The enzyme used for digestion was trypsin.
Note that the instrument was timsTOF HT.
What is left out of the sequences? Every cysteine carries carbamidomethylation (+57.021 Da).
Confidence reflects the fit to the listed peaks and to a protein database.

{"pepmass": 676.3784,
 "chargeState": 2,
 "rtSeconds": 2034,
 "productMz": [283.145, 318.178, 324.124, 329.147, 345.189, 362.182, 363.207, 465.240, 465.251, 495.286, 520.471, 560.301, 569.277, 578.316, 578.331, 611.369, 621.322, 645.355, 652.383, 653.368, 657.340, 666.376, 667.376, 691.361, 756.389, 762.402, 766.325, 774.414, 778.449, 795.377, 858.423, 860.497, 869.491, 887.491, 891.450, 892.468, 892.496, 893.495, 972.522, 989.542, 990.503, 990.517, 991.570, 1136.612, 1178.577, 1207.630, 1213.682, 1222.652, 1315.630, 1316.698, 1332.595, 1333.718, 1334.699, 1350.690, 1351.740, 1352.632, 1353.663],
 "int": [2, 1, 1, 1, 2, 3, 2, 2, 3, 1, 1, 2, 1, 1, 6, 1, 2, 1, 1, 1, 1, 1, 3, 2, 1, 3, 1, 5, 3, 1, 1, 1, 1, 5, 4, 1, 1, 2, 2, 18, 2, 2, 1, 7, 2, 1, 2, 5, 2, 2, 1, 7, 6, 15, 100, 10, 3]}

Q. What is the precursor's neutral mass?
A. By the relation M = (m/z − 1.00728) × 2, M is 1350.742 Da.

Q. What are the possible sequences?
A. KSFPNTVLFNGK (prob. 99%)

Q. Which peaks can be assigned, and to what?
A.
parent: 1351.740
y9: 989.542
y10: 1136.612
y5: 578.331
b8: 887.491
b7: 774.414
parent-H2O(2+): 667.376
y4: 465.251
y7: 778.449
y10-NH3(2+): 560.301
b3: 363.207
y9-NH3: 972.522
b3-H2O: 345.189
y3: 318.178
y8: 892.496
b8-H2O: 869.491
b6-H2O: 657.340

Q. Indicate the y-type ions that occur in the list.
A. y3, y4, y5, y7, y8, y9 and y10.

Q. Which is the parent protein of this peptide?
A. RHS repeat protein (D1631_08405, A0A3M7TEC9), residues 366 to 377; it is shared, with other genes numbering 1.

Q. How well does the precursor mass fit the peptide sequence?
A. theoretical_mz=676.3721; error=+9.4 ppm.

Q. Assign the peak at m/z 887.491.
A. The ion observed at m/z 887.491 is b8. It represents the first 8 residues (KSFPNTVL), charge 1+.